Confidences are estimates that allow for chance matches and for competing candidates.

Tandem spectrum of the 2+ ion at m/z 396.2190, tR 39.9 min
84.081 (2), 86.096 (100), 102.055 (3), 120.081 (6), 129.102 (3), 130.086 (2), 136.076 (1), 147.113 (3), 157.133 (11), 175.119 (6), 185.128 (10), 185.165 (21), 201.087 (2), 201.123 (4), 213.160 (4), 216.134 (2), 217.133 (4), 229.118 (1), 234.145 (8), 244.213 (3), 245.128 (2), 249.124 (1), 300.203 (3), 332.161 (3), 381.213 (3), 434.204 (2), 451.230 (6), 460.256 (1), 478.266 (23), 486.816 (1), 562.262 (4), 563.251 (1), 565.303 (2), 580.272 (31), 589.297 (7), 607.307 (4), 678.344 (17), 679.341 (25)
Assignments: y1 = 147.11, y2 = 234.15, y3 = 381.21, y4 = 478.27, y5 = 607.31, y6 = 678.34, b2 = 185.13, y1-H2O = 129.10, y1-NH3 = 130.09, y2-H2O = 216.13, y4-H2O = 460.26, y5-H2O = 589.30, a2 = 157.13, internal-AE = 201.09, internal-PF-CO = 217.13, internal-PF = 245.13, internal-PFS = 332.16, imm(K-NH3) = 84.08, imm(L/I) = 86.10, imm(E) = 102.06, imm(F) = 120.08
Rank 1: IAEPFSK
Reliability: 99%
Alternative assignments: none
Chemical formula: C37H58N8O11 | Monoisotopic mass: 790.4225 Da | Error: +1.2 ppm | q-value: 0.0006 | Neutral mass: 790.423 Da | Order not shown by the fragments: none

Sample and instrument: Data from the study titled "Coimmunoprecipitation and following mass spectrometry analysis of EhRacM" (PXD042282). Species sampled: Entamoeba histolytica HM-1:IMSS. Conditions of this sample: strain: HM-1:IMSS; material: trophozoites; genotype: empty vector (pEhEx-HA mock); treatment: DSP crosslinking; medium: BIS medium; extract: anti-HA co-immunoprecipitation eluate. Digest: trypsin. Instrument for these spectra: Orbitrap Fusion Lumos.